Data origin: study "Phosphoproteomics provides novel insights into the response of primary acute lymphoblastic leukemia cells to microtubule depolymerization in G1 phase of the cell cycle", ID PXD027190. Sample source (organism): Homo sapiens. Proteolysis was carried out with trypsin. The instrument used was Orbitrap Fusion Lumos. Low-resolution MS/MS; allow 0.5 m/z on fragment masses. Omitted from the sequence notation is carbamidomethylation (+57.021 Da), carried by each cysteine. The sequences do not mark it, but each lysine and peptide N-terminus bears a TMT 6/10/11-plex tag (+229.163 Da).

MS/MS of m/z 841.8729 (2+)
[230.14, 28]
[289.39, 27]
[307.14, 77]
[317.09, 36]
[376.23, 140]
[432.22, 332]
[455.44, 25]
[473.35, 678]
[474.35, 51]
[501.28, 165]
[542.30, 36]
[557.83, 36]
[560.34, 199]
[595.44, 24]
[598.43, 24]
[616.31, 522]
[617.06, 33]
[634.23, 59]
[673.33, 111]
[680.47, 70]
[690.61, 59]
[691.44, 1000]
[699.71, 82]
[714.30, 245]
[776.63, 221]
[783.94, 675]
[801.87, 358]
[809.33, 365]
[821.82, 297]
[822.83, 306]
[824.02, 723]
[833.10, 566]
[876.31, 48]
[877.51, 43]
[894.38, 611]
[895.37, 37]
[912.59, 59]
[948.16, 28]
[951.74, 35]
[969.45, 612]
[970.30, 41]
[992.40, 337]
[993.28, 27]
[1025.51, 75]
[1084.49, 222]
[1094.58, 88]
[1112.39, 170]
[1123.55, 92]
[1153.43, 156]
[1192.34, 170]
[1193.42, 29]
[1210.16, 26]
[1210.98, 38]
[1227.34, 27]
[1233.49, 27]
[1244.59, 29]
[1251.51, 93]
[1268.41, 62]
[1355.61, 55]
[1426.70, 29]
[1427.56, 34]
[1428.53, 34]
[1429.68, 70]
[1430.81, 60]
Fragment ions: 691.44 (y4+); 473.35 (y2+); 969.45 (y6+); 894.38 (b6-H3PO4+); 833.10 (prec-H2O++); 616.31 (b4-H3PO4+); 992.40 (b6+); 432.22 (b2+); 714.30 (b4+); 1084.49 (y7+); 560.34 (y3+); 1112.39 (b8-H3PO4+); 1192.34 (b8-H2O+); 501.28 (b3-H3PO4+); 1153.43 (y8-H3PO4+); 376.23 (y1+); 673.33 (y4-H2O+); 1251.51 (y8+); 1123.55 (b7+); 1025.51 (b7-H3PO4+); 474.35 (y2+ isotope); 970.30 (y6+ isotope); 895.37 (b6-H3PO4+ isotope); 317.09 (b1+); 542.30 (y3-H2O+); 993.28 (b6+ isotope); 1233.49 (y8-H2O+)
Top candidate: SDS[+79.9663]DYDMSPK - 99%
Modified residues: phosphorylation on S3
Elemental formula: C62[13C]8H110N13[15N]2O28PS
Calculated monoisotopic mass: 1681.7312 Da
Precursor mass error: +0.0 ppm
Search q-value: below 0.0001
Protein: 3',5'-cyclic-AMP phosphodiesterase 4A (PDE4A, P27815)
Position in protein: 150-159